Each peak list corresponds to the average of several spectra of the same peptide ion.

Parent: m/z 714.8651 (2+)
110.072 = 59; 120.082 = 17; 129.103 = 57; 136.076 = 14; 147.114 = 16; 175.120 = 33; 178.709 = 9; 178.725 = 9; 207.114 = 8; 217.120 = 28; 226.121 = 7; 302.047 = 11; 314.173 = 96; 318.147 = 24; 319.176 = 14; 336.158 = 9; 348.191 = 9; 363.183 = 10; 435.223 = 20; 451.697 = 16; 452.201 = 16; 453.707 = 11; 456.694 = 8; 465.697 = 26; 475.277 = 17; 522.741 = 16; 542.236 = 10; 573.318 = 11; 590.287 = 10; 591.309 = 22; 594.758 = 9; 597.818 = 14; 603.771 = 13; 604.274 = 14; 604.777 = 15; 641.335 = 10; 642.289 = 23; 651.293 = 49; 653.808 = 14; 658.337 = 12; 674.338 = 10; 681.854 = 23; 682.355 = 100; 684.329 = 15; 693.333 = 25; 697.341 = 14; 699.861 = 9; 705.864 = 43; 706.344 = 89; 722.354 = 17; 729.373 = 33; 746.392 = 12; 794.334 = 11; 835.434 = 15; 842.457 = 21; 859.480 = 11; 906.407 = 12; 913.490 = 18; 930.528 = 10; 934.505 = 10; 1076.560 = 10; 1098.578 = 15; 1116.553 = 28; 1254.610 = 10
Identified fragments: Imm-F at 120.082; Imm-Y at 136.076; y1 at 175.120; a2 at 207.114; b3-H2O at 318.147; y3 at 319.176; b3 at 336.158; internal YAI at 348.191; y4 at 475.277; y11 2+ at 597.818; y12 2+ at 641.335; y6-NH3 at 658.337; prec-H2O 2+ at 705.864; y7-NH3 at 729.373; y7 at 746.392; y8-NH3 at 842.457; y8 at 859.480; y9-NH3 at 913.490; y9 at 930.528; y10-NH3 at 1076.560; b12 at 1254.610
Match: FSTYAIAAERGSR
Assignment confidence: confident
Modifications: none
Molecular formula: C62H97N19O20
Calculated monoisotopic mass: 1427.7157 Da
Protein's organism: Escherichia coli
Residues whose order the peaks leave open: A7-E9, G11-S12

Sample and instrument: The sample is from Escherichia coli. For these spectra the fragmentation method was HCD.